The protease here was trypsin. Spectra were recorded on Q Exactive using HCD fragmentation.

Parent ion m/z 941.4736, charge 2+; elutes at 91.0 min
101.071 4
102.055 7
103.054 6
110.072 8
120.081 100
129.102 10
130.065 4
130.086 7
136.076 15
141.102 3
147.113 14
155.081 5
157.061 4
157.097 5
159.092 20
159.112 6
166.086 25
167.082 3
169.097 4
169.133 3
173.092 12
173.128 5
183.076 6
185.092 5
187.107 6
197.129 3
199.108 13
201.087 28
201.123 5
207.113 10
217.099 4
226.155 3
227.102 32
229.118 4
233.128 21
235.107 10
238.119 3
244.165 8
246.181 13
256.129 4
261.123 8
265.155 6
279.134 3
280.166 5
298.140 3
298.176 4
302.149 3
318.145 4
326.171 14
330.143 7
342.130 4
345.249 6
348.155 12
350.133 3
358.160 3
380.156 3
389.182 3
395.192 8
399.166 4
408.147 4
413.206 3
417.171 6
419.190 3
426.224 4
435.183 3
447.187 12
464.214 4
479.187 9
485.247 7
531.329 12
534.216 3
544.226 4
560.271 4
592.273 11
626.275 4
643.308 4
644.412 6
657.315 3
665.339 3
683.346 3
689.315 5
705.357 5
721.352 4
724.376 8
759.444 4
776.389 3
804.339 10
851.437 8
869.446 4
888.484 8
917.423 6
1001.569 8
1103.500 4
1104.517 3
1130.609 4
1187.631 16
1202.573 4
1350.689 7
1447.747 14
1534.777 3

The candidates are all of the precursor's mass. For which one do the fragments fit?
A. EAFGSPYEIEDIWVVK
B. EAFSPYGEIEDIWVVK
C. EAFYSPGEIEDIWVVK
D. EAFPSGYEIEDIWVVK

Candidate B: EAFSPYGEIEDIWVVK. Matched b and y ions: 12 for A, 17 for B, 13 for C and 13 for D.

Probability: 90%
Peak annotations: 120.08 [imm F], 201.09 [b2+], 233.13 [int(PY-CO)], 159.09 [imm W], 1187.63 [y10+], 136.08 [imm Y], 1447.75 [y12+], 147.11 [y1+], 246.18 [y2+], 348.16 [b3+], 447.19 [int(PYGE)], 531.33 [y4+], 173.09 [a2+], 129.10 [y1-H2O+], 235.11 [int(FS)], 207.11 [int(FS-CO)], 261.12 [int(PY)], 1001.57 [y8+], 724.38 [y12++], 888.48 [y7+], 102.06 [a1+], 330.14 [b3-H2O+], 1350.69 [y11+], 130.09 [y1-NH3+], 183.08 [b2-H2O+], 644.41 [y5+], 345.25 [y3+], 201.12 [int(DI-CO)], 689.32 [int(PYGEIE)], 185.09 [int(SP)], 157.10 [int(SP-CO)], 1130.61 [y9+], 318.15 [int(PYG)], 759.44 [y6+], 229.12 [int(DI)], 560.27 [int(PYGEI)], 358.16 [int(IED)], 1534.78 [y13+], 435.18 [b4+], 167.08 [int(SP-H2O)], 350.13 [int(YGE)]